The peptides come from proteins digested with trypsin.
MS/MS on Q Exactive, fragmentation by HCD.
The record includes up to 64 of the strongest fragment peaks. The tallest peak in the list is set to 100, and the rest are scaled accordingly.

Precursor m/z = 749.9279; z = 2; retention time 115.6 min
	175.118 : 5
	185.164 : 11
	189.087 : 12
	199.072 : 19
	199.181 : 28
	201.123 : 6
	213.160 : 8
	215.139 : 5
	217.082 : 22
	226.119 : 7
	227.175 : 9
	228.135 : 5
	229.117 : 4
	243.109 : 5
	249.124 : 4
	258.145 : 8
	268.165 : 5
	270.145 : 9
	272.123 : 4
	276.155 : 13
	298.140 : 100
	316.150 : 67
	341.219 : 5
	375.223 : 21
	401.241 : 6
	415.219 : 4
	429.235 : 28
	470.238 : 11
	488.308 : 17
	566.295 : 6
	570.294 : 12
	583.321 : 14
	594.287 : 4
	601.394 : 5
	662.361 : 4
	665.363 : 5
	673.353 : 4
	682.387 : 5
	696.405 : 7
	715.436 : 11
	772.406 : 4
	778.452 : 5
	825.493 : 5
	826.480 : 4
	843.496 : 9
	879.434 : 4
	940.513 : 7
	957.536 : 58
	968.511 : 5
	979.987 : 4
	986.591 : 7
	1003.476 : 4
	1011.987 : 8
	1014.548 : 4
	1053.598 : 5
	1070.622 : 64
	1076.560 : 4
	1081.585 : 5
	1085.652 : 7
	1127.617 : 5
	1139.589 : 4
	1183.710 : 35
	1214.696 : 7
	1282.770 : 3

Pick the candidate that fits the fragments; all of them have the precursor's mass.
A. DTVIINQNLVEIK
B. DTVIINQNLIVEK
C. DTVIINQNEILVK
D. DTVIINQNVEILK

The answer is B. How many b and y ions does each candidate match? 11 for A, 13 for B, 10 for C and 10 for D.

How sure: 0.99
Peak assignments:
- 185.164: int(VI-28)
- 189.087: a2
- 199.072: b2-18
- 199.181: int(II-28)
- 201.123: int(TV)
- 213.160: int(VI)
- 217.082: b2
- 227.175: int(II)
- 228.135: int(IN)
- 229.117: int(VE)
- 243.109: int(NQ)
- 258.145: y2-18
- 276.155: y2
- 298.140: b3-18
- 316.150: b3
- 341.219: int(IIN)
- 375.223: y3
- 401.241: a4
- 429.235: b4
- 470.238: int(INQN)
- 488.308: y4
- 601.394: y5
- 715.436: y6
- 843.496: y7
- 940.513: y8-17
- 957.536: y8
- 1053.598: y9-17
- 1070.622: y9
- 1183.710: y10
- 1282.770: y11
Probably co-isolated: ATIEVIIDKELQK/2 at m/z 750.43, with b4 415.219, y8 986.591, y9 1085.652, y10 1214.696